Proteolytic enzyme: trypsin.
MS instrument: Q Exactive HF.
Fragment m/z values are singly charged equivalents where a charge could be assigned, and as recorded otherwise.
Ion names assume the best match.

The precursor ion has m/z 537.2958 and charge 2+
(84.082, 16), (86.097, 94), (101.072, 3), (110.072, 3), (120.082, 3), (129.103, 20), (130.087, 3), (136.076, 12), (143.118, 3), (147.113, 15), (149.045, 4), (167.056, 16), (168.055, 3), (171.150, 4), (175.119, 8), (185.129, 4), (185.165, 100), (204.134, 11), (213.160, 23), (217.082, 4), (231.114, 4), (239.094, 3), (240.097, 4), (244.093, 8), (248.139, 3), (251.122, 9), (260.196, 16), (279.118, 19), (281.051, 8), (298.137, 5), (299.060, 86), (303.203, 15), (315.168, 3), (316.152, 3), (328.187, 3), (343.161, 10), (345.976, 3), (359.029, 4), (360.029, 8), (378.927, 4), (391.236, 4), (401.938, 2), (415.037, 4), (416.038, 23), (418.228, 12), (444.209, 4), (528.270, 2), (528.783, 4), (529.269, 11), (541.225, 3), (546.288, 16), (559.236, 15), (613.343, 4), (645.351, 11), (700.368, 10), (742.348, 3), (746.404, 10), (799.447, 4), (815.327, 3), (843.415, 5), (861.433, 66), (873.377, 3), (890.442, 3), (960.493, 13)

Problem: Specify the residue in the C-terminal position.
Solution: K (lysine).

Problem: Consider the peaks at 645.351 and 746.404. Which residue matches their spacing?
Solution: A gap of 101.053 fits threonine (T), residue mass 101.048.

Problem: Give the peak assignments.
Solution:
mz,ion
84.08,K-NH3 immonium
86.10,L/I immonium
101.07,Q immonium
129.10,y1-H2O+
130.09,y1-NH3+
147.11,y1+
185.17,a2+
204.13,y2+
213.16,b2+
217.08,DT internal
244.09,QD internal
298.14,VDT-H2O internal
303.20,y3+
316.15,VDT internal
328.19,b3+
343.16,VQD internal
418.23,y4+
444.21,DTVQ internal
528.78,precursor-NH3++
546.29,y5+
645.35,y6+
746.40,y7+
843.42,y8-H2O+
861.43,y8+
960.49,y9+

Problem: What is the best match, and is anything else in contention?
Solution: IVDTVQDVGK - secure, 99%